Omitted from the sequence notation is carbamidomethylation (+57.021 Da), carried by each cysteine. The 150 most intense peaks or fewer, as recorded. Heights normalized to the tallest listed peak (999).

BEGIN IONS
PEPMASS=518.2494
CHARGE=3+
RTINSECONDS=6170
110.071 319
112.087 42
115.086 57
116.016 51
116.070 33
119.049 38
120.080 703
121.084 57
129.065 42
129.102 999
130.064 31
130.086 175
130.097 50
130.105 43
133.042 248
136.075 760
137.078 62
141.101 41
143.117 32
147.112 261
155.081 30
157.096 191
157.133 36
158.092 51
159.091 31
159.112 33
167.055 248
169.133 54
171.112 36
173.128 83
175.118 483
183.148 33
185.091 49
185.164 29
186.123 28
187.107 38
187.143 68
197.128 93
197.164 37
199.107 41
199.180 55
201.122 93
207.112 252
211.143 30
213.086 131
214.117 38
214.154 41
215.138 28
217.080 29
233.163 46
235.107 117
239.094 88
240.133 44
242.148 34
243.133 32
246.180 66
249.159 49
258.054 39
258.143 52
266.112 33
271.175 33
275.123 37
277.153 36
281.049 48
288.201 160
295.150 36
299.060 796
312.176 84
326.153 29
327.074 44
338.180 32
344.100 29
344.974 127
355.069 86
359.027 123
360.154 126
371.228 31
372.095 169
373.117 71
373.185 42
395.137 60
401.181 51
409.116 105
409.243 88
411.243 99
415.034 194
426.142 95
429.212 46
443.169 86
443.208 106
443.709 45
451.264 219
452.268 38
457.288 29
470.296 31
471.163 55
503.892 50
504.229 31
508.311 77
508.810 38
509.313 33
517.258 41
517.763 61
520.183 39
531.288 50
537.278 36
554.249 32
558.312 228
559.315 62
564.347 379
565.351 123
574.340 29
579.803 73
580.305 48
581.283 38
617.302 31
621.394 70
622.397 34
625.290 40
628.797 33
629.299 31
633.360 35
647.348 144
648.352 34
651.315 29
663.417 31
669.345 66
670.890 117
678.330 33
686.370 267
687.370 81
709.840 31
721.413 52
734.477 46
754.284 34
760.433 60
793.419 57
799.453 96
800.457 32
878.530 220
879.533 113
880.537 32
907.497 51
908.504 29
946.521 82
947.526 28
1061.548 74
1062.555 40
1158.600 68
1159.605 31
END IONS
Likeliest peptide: YACPDFIQFVHR (almost certain)
Molecular formula: C72H101N19O18S | Explained intensity: 35% | Protein: Acetyl-coenzyme A synthetase (acss1, A0A671V0U7) | Taxon: Sparus aurata | Measured neutral mass: 1551.726 Da | Residues whose order the peaks leave open: Y1-A2
Fragment matches: 175.118 y1, 312.176 y2, 411.243 y3, 558.312 y4, 686.370 y5, 799.453 y6, 946.521 y7, 1061.548 y8, 1158.600 y9, 579.803 y9++, 235.107 b2, 395.137 b3, 754.284 b6, 158.092 y1-NH3, 295.150 y2-NH3, 669.345 y5-NH3, 207.112 a2, 360.154 int(PDF), 373.117 int(CPD), 520.183 int(CPDF), 110.071 Imm-H, 112.087 Imm-R-NH3, 120.080 Imm-F, 133.042 Imm-C(cam), 136.075 Imm-Y, 121.084 Imm-F M+1, 137.078 Imm-Y M+1, 559.315 y4 M+1, 580.305 y9++ M+1, 687.370 y5 M+1, 800.457 y6 M+1, 947.526 y7 M+1, 1062.555 y8 M+1, 1159.605 y9 M+1

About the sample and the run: The sample was sourced from Sparus aurata. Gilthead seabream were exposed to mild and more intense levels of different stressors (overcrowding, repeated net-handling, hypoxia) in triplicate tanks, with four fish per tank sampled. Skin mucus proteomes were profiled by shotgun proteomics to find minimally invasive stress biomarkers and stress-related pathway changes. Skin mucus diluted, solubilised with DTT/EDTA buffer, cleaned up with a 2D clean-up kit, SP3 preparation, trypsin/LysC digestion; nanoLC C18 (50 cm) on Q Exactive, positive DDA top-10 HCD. Protein cleavage by trypsin. For these measurements the instrument was Q Exactive.